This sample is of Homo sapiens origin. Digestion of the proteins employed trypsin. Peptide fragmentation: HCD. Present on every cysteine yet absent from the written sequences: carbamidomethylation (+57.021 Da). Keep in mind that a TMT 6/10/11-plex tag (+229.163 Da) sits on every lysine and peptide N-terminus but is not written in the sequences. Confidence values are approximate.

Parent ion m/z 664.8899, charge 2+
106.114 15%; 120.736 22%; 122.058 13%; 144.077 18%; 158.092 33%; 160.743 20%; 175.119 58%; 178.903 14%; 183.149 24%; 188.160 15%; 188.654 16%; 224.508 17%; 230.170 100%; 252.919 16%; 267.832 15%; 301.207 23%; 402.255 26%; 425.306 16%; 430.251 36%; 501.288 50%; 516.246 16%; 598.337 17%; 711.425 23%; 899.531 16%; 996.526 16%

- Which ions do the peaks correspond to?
  230.170 (tag ion), 175.119 (y1), 501.288 (b3), 430.251 (b2), 158.092 (y1-NH3), 402.255 (a2), 301.207 (b1), 711.425 (b5), 598.337 (b4), 899.531 (y8)

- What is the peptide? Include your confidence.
  AEAPLLTQTR (confident, 99%)

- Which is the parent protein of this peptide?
  Sodium channel modifier 1 (SCNM1, Q9BWG6), residues 102 to 111.

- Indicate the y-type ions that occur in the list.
  y1 and y8.

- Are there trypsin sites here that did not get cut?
  It has none.